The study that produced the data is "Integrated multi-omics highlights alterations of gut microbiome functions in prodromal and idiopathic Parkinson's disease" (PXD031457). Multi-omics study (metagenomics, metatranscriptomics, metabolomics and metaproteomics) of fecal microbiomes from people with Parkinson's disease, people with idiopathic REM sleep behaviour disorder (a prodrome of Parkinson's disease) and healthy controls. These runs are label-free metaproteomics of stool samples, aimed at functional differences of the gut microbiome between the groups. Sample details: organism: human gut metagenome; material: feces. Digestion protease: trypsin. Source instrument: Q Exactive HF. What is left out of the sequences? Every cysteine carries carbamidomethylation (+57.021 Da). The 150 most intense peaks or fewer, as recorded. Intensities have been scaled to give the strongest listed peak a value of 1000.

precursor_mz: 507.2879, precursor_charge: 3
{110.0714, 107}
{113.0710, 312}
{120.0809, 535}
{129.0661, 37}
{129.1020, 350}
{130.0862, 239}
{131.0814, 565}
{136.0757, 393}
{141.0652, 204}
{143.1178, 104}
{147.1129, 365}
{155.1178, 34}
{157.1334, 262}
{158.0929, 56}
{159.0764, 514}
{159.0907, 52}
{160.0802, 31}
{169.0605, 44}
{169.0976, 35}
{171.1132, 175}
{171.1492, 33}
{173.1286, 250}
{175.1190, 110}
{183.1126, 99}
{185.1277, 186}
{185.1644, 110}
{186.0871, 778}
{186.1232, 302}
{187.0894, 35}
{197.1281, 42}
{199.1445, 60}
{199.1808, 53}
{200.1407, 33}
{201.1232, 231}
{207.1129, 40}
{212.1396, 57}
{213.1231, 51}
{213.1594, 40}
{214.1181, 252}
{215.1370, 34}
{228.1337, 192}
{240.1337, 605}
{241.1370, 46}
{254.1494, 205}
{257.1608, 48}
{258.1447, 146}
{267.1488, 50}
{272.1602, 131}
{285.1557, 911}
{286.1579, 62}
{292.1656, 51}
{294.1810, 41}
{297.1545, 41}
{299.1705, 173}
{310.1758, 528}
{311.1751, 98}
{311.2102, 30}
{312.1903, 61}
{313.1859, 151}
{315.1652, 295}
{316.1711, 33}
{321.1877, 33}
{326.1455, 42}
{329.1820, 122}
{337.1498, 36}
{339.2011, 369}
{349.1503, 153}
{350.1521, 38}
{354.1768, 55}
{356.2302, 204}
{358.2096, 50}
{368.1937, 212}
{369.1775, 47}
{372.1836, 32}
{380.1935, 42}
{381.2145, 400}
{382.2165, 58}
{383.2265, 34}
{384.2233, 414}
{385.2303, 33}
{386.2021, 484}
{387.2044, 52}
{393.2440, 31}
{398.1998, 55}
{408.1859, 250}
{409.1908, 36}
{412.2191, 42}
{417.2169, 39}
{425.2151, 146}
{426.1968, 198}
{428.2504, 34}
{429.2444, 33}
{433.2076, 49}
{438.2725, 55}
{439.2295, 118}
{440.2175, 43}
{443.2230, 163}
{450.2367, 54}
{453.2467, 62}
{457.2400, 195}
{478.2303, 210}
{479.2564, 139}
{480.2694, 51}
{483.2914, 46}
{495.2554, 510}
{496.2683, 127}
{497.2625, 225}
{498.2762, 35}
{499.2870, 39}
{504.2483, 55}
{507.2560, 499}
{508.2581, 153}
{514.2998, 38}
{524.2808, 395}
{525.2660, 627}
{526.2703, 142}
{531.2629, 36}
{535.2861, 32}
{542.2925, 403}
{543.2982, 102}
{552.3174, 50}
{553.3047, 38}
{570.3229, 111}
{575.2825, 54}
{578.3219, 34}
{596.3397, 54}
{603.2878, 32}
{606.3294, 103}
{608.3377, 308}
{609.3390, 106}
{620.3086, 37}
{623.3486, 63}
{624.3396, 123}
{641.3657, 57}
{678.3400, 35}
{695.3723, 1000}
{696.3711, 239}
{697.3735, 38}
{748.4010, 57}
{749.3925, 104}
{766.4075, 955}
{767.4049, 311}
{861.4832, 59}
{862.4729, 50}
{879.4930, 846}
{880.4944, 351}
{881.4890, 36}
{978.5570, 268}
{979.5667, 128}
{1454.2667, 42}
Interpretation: GTVANVVLASLNAYK
Chance of being right: 99%
Calculated monoisotopic mass: 1518.8406 Da | Precursor error: +0.8 ppm | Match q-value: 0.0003
Identified fragments: 147.11 -> y1, 310.18 -> y2, 381.21 -> y3, 495.26 -> y4, 608.34 -> y5, 695.37 -> y6, 766.41 -> y7, 879.49 -> y8, 978.56 -> y9, 596.34 -> y11++, 159.08 -> b2, 258.14 -> b3, 329.18 -> b4, 443.22 -> b5, 542.29 -> b6, 641.37 -> b7, 129.10 -> y1-H2O, 130.09 -> y1-NH3, 292.17 -> y2-H2O, 478.23 -> y4-NH3, 678.34 -> y6-NH3, 748.40 -> y7-H2O, 861.48 -> y8-H2O, 862.47 -> y8-NH3, 141.07 -> b2-H2O, 240.13 -> b3-H2O, 311.18 -> b4-H2O, 425.22 -> b5-H2O, 426.20 -> b5-NH3, 524.28 -> b6-H2O, 525.27 -> b6-NH3, 623.35 -> b7-H2O, 624.34 -> b7-NH3, 131.08 -> a2, 514.30 -> a6, 143.12 -> int VA-CO, 157.13 -> int LA-CO, 158.09 -> int AN-CO, 171.11 -> int VA, 171.15 -> int VV-CO, 173.13 -> int TV-CO, 183.11 -> int TV-H2O, 185.13 -> int LA, 185.16 -> int VL-CO, 186.09 -> int AN, 186.12 -> int NV-CO, 199.14 -> int VV, 200.14 -> int LN-CO, 201.12 -> int TV, 213.16 -> int VL, 214.12 -> int NV, 228.13 -> int LN, 254.15 -> int TVA-H2O, 272.16 -> int TVA, 285.16 -> int VAN, 297.15 -> int SLN-H2O, 299.17 -> int LNA, 313.19 -> int NVV, 315.17 -> int SLN, 349.15 -> int NAY, 384.22 -> int VANV, 386.20 -> int TVAN, 136.08 -> Y immonium, 160.08 -> b2 isotope, 187.09 -> int AN isotope, 241.14 -> b3-H2O isotope, 286.16 -> int VAN isotope, 316.17 -> int SLN isotope, 350.15 -> int NAY isotope, 382.22 -> y3 isotope, 385.23 -> int VANV isotope, 387.20 -> int TVAN isotope, 526.27 -> b6-NH3 isotope, 543.30 -> b6 isotope, 609.34 -> y5 isotope, 696.37 -> y6 isotope, 697.37 -> y6 2nd isotope, 767.40 -> y7 isotope, 880.49 -> y8 isotope, 979.57 -> y9 isotope